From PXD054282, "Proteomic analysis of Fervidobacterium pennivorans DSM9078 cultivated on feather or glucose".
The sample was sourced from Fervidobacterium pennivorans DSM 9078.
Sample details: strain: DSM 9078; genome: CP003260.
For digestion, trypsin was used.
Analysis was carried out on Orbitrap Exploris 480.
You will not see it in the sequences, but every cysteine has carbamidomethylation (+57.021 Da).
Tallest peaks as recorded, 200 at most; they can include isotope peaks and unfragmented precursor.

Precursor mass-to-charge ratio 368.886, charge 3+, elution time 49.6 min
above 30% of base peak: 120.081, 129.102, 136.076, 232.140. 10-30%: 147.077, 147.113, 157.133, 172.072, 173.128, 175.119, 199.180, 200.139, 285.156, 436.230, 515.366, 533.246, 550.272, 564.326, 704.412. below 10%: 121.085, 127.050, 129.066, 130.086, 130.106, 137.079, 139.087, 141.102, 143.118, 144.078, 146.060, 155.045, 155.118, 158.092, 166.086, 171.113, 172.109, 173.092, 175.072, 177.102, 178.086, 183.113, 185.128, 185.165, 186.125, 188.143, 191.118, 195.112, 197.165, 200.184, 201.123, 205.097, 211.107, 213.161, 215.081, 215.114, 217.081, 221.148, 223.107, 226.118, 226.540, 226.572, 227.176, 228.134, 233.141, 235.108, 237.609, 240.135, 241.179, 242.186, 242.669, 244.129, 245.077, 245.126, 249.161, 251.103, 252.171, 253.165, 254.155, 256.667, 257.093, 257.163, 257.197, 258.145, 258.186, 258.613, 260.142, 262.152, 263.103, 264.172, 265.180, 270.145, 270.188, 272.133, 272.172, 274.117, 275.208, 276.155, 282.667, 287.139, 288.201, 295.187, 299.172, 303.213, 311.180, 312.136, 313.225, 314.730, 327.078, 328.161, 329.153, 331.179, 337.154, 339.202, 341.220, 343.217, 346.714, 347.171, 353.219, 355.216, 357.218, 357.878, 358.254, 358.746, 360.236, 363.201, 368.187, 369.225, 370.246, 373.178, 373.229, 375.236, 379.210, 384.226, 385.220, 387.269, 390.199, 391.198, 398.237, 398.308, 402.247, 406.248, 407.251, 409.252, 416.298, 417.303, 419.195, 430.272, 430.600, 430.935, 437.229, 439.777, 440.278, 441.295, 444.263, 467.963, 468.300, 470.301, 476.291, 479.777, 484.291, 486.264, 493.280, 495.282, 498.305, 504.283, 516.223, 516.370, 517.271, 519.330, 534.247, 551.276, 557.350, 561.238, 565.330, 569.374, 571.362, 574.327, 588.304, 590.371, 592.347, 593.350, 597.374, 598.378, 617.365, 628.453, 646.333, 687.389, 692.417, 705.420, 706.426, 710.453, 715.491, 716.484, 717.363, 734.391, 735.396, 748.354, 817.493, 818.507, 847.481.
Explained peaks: y1-H2O (129.102), y1-NH3 (130.086), y1-H2O M+1 (130.106), a2 (147.077), y1 (147.113), b2 (175.072), y3-NH3(2+) (195.112), y2-H2O (257.197), b3-H2O (270.145), y2 (275.208), y3 (406.248), y3 M+1 (407.251), y7(2+) (409.252), b9(2+) (479.777), y4 (519.330), y5 (590.371), y6-NH3 (687.389), y6 (704.412), y6 M+1 (705.420), y6 M+2 (706.426), y7 (817.493)
Match: SSIINAIMKK
P(correct): 90%
Modifications: none
Elemental formula: C48H89N13O14S
Monoisotopic mass: 1103.6373 Da
Bond coverage: 8 of 9
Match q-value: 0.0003
Taxon: Fervidobacterium pennivorans
Observed mass: 1103.636 Da
Residues whose order the peaks leave open: none
Apparently also in the isolation window: MKIAINGFGR/3 at m/z 369.54, with y1 (175.119), y2 (232.140), b2 (260.142), b3 (373.229), y3 (379.210), y4 (436.230), b4 (444.263), y5 (550.272), b5 (557.350), y7 (734.391), y8 (847.481)